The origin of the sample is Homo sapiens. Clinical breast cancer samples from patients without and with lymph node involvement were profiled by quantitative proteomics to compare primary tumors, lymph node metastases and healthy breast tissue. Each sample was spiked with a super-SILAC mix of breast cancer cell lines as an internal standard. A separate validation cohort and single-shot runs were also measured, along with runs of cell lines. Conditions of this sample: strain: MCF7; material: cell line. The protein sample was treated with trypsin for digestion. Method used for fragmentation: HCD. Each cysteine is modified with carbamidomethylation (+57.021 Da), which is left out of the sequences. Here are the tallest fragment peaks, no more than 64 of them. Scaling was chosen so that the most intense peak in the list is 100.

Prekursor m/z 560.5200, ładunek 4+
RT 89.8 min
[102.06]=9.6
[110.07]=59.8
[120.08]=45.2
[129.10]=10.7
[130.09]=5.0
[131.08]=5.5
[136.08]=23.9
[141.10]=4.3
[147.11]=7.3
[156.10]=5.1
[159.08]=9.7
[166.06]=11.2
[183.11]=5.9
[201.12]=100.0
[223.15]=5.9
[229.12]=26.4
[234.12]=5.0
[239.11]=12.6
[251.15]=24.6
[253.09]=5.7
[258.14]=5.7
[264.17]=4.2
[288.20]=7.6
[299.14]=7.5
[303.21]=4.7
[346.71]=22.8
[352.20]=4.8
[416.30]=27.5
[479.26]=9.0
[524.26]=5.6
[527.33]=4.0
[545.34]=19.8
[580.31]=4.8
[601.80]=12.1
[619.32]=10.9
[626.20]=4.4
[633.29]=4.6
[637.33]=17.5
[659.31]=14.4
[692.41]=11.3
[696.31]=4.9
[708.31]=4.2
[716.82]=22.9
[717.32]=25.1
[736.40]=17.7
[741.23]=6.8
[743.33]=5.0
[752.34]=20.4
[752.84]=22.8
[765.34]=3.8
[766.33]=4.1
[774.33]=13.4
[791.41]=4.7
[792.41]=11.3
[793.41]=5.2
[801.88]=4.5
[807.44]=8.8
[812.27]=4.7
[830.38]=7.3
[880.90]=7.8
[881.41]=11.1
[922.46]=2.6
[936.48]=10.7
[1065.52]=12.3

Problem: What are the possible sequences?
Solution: DLIHTGVAN[Deamidated]DHEEDFELRK [confident, 99%]

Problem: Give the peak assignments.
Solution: E immonium at 102.06, H immonium at 110.07, F immonium at 120.08, y1-H2O at 129.10, y1-NH3 at 130.09, internal TG-CO at 131.08, y1 at 147.11, internal TG at 159.08, a2 at 201.12, internal IH-CO at 223.15, b2 at 229.12, internal HT at 239.11, internal IH at 251.15, internal DH at 253.09, internal TGV at 258.14, y4-H2O++ at 264.17, y2 at 303.21, y5++ at 346.71, internal IHT at 352.20, y3 at 416.30, b4 at 479.26, y8-H2O++ at 524.26, y4-H2O at 527.33, y4 at 545.34, b5 at 580.31, y9++ at 601.80, b6-H2O at 619.32, y16+++ at 633.29, b6 at 637.33, y10++ at 659.31, y5 at 692.41, b13-NH3++ at 708.31, b13++ at 716.82, b13++ isotope at 717.32, b7 at 736.40, y12-H2O++ at 743.33, y12++ at 752.34, y12++ isotope at 752.84, b14-H2O++ at 765.34, b14++ at 774.33, y13++ at 801.88, b8 at 807.44, y14++ at 830.38, y15++ at 880.90, y15++ isotope at 881.41, b9 at 922.46, y7 at 936.48, y8 at 1065.52

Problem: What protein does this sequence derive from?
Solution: Transportin-3 (TNPO3, Q9Y5L0), residues 801 to 819.

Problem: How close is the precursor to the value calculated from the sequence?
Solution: Taking 560.5211 as the calculated m/z, the error equals -2.0 ppm.

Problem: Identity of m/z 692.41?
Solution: m/z 692.41 is due to y5, that is, the last 5 residues (FELRK), charge 1+.